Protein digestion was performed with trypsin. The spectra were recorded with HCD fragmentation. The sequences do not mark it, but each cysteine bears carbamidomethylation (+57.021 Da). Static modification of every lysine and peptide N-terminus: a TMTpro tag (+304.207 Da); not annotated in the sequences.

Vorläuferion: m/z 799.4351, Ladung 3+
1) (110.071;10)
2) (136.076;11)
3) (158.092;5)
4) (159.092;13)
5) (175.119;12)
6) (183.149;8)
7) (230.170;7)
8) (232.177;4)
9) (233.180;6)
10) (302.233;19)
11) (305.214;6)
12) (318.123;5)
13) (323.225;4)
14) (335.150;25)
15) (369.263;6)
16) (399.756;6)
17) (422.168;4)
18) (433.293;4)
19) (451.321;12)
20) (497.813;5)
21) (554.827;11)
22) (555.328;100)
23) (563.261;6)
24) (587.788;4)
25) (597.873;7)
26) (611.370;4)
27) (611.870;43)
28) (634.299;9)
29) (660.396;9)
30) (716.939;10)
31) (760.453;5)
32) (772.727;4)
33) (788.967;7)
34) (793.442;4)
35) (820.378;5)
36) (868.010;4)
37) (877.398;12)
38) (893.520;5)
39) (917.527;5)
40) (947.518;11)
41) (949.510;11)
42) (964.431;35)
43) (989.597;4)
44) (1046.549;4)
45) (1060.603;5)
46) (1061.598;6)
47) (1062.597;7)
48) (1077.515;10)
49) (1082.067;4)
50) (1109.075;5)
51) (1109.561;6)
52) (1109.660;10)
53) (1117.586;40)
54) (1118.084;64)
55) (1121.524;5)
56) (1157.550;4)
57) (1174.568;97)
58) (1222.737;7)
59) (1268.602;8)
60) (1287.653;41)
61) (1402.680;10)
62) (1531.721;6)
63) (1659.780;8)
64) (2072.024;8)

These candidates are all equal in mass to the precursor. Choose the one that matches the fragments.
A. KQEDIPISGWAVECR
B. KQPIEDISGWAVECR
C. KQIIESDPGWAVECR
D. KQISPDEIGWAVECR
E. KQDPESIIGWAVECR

A
Counting the matched b and y ions gives 25 for A, 17 for B, 13 for C, 13 for D and 13 for E.

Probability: 99%
Interpreted peaks: b4 2+ 555.33 | y10 1174.57 | b5 2+ 611.87 | y11 1287.65 | y8 964.43 | y2 335.15 | immonium W 159.09 | y7 877.40 | y1 175.12 | b7 2+ 716.94 | y9 1077.52 | y12 1402.68 | y5 634.30 | b6 2+ 660.40 | y14 1659.78 | b5 1222.74 | b9 2+ 788.97 | y13 1531.72 | cleaved tag 305.21 | b1 2+ 369.26 | y4 563.26 | y2-NH3 318.12 | b11 2+ 917.53 | b3 2+ 497.81 | y1-NH3 158.09 | b8 2+ 760.45 | y6 820.38 | b2 2+ 433.29 | y10 2+ 587.79 | y10-NH3 1157.55